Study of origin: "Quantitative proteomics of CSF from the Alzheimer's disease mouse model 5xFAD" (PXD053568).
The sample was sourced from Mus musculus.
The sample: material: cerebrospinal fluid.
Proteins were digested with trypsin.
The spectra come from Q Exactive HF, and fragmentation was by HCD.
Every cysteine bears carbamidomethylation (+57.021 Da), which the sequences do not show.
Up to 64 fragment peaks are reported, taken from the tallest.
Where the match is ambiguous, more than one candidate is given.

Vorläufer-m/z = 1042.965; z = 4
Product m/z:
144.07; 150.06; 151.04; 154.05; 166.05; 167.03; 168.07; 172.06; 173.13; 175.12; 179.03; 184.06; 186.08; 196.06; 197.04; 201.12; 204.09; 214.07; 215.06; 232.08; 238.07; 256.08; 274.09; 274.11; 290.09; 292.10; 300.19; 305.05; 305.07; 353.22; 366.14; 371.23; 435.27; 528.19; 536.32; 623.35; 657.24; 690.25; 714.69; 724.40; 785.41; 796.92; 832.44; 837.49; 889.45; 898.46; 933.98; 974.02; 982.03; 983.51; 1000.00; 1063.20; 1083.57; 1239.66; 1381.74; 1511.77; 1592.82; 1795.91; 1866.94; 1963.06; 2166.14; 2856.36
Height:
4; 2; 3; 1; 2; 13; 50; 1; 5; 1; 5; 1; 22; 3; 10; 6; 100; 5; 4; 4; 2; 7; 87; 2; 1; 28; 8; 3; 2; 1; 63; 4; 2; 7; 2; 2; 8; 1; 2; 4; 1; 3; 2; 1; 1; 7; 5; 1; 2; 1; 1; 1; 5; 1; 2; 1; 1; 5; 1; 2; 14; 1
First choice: TVVAPSTEGGLN[+2204.7724]LTSTFLR as its M+1 isotope
Chance of being right: 0.90
Other possibilities: none found
Mods: an N-glycan of composition HexNAc4Hex5NeuAc2 on N12 | Calculated monoisotopic mass: 4166.8147 Da | Bonds covered: 10 of 18 | From protein: Prostaglandin-H2 D-isomerase (Ptgds, O09114) | Residues whose order the peaks leave open: T1-V2, P5-E8, G9-N12, F17-L18
Peak labels: {"144.07": "HexNAc fragment oxonium", "168.07": "HexNAc-2H2O oxonium", "173.13": "a2", "175.12": "y1", "186.08": "HexNAc-H2O oxonium", "201.12": "b2", "204.09": "HexNAc oxonium", "274.09": "NeuAc-H2O oxonium", "292.10": "NeuAc oxonium", "300.19": "b3", "353.22": "b4-H2O", "366.14": "HexHexNAc oxonium", "371.23": "b4", "435.27": "y3", "528.19": "Hex2HexNAc oxonium", "536.32": "y4", "623.35": "y5", "657.24": "HexHexNAcNeuAc oxonium", "724.40": "y6", "785.41": "b8", "796.92": "y15++", "832.44": "y16++", "837.49": "y7", "982.03": "Y0++", "1083.57": "Y1++", "1239.66": "b13", "1511.77": "b16-NH3", "1592.82": "y15", "1963.06": "Y0", "2166.14": "Y1"}